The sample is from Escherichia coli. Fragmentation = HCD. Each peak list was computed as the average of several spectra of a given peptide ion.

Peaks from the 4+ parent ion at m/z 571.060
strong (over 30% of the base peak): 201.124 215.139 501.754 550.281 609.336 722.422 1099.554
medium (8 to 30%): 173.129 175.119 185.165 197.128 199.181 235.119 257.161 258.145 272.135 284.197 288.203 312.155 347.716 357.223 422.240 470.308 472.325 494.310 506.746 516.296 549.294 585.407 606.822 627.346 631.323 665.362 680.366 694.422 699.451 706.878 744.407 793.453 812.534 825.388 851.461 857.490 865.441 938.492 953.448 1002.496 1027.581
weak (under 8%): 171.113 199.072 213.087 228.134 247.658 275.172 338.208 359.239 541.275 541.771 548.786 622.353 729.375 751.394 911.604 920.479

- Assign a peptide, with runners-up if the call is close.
    EILRDIESLLPHNESLFQK - 0.99

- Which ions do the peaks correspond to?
  m/z 173.13: int SL-CO
m/z 201.12: int SL
m/z 215.14: a2+
m/z 235.12: int PH
m/z 247.66: b4-H2O++
m/z 257.16: y2-H2O+
m/z 258.15: y2-NH3+
m/z 272.14: int RD
m/z 275.17: y2+
m/z 338.21: b3-H2O+
m/z 422.24: y3+
m/z 494.31: b4-H2O+
m/z 501.75: y8++
m/z 541.28: y9-H2O++
m/z 541.77: y9-NH3++
m/z 550.28: y9++
m/z 606.82: y10++
m/z 609.34: b5-H2O+
m/z 622.35: y5+
m/z 627.35: b5+
m/z 680.37: y17+++
m/z 706.88: y12++
m/z 722.42: b6-H2O+
m/z 751.39: y6+
m/z 851.46: b7-H2O+
m/z 865.44: y7+
m/z 938.49: b8-H2O+
m/z 1002.50: y8+
m/z 1099.55: y9+

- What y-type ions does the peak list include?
  y2, y3, y5, y6, y7, y8, y9, y10, y12 and y17.